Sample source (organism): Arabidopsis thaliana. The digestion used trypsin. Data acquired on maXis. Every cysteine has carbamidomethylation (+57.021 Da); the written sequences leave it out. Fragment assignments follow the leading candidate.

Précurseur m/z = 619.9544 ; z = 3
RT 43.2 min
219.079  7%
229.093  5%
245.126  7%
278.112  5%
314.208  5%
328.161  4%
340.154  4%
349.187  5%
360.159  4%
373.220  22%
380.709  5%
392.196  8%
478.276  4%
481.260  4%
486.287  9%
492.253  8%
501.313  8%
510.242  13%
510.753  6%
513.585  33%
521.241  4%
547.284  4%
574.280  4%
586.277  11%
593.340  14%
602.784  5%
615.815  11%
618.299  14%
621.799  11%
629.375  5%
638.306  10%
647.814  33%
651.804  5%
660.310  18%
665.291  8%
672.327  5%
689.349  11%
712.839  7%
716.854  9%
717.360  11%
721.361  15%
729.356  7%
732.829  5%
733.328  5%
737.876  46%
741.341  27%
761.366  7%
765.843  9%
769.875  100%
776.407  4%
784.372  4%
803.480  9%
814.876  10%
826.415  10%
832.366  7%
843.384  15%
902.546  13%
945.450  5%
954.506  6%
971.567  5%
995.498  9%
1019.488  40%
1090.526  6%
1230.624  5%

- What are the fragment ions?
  {"478.276": "y4", "510.242": "y8^2+", "602.784": "y10^2+", "638.306": "y5", "732.829": "y12-17^2+", "733.328": "y12-17^2+ M+1", "741.341": "y12^2+", "814.876": "y13^2+", "843.384": "y14^2+", "1019.488": "y8", "1090.526": "y9"}

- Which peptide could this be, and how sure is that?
  ATGFYNNAPHFCFVGR (prob. 99%)